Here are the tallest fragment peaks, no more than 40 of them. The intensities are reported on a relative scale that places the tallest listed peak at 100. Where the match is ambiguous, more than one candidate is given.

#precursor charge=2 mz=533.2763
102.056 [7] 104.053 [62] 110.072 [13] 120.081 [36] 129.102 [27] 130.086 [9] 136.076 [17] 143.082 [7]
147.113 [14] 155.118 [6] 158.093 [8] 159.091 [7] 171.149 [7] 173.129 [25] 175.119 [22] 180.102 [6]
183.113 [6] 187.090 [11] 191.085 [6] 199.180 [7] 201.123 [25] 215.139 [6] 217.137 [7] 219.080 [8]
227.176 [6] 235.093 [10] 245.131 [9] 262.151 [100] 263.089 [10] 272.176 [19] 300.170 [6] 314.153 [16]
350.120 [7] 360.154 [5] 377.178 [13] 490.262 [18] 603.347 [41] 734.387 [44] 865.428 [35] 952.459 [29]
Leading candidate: LSMMLLDSR
Probability correct: 99%
PTMs: none
Chemical formula: C44H80N12O14S2
Theoretical neutral mass: 1064.5358 Da
Intensity explained: 72%
Cleavages seen: 8 of 8
Protein match: Nucleolar protein 6 (NOL6, Q9H6R4)
Position in protein: 443-451
Observed mass: 1064.538 Da
Interpreted peaks: 104.053 is imm M, 158.093 is y1-NH3, 173.129 is a2, 175.119 is y1, 183.113 is b2-H2O, 191.085 is int. SM-CO, 199.180 is int. LL-CO, 201.123 is b2, 217.137 is int. ML-CO, 219.080 is int. SM, 227.176 is int. LL, 235.093 is int. MM-CO, 245.131 is int. ML, 262.151 is y2, 263.089 is int. MM, 314.153 is b3-H2O, 350.120 is int. SMM, 360.154 is y3-NH3, 377.178 is y3, 490.262 is y4, 603.347 is y5, 734.387 is y6, 865.428 is y7, 952.459 is y8

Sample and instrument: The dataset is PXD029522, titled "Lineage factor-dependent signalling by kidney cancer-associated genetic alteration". Sample origin: Homo sapiens. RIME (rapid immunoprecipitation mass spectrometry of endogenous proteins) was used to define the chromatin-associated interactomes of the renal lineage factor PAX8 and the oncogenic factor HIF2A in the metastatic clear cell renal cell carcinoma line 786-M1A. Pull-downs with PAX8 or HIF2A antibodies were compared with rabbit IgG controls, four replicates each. Sample conditions: material: cells; health: clear cell renal cell carcinoma; treatment: anti-HIF2A pull-down. Enzymatic digestion was performed using trypsin. Fragmentation by HCD; spectra measured on Q Exactive.